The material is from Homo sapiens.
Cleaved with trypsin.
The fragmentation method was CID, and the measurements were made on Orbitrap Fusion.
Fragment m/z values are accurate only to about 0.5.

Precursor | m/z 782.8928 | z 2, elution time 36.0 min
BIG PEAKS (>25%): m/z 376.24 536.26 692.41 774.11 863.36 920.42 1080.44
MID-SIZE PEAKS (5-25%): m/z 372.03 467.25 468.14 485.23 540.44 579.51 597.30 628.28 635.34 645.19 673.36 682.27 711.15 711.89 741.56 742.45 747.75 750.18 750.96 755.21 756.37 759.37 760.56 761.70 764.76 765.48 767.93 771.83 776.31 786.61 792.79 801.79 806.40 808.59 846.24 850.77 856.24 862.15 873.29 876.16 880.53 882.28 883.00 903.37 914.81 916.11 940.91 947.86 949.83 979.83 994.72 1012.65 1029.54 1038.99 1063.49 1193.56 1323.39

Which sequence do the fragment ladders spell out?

The precursor, m/z 782.8928 with charge state 2+, has neutral mass 1563.771 Da.

From a start of water plus a proton (19.018), the y ions read from the C-terminal end:
y1 376.24: +357.22 = K(+229.16)
y2 536.26: +160.02 = C(+57.02)
y3 635.34: +99.08 = V
y4 692.41: +57.07 = G
y5 806.40: +113.99 = N
y6 863.36: +56.96 = G
y7 920.42: +57.06 = G
y8 1080.44: +160.02 = C(+57.02)
y9 1193.56: +113.12 = L/I
From: last y ion; to: whole peptide (MH+); difference: 371.22 = an open gap

Reading the b ions from the N-terminus, with a proton (1.007) as the start:
b ion 372.03: +371.02 = an open gap
b ion 485.23: +113.20 = L/I
b ion 645.19: +159.96 = C(+57.02)
b ion 759.37: +114.18 = perhaps N, or G + G
b ion 873.29: +113.92 = N
b ion 1029.54: +156.25 = perhaps R, or G + V (order unknown)
How far from the last b ion to MH+ minus water? 517.23 = perhaps C(+57.02) + K(+229.16) (order unknown)

Reading, N- to C-terminus: <371.02>LC[+57.0215]GGNGVC[+57.0215]K[+229.1629] (unresolved stretches are given as masses). Any L could be I.

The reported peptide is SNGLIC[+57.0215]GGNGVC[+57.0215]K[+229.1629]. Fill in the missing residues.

371.02: SNGL, 371.180 by calculation
Whole peptide: calculated 1563.770 Da, measured 1563.771.

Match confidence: 0.99
Labelled peaks: 372.03 -> b4, 376.24 -> y1, 467.25 -> b5-H2O, 468.14 -> b5-NH3, 485.23 -> b5, 536.26 -> y2, 597.30 -> y9++, 628.28 -> b6-NH3, 635.34 -> y3, 645.19 -> b6, 682.27 -> y11++, 692.41 -> y4, 759.37 -> b8, 774.11 -> precursor-H2O++, 806.40 -> y5, 856.24 -> b9-NH3, 863.36 -> y6, 873.29 -> b9, 903.37 -> y7-NH3, 920.42 -> y7, 1029.54 -> b11, 1063.49 -> y8-NH3, 1080.44 -> y8, 1193.56 -> y9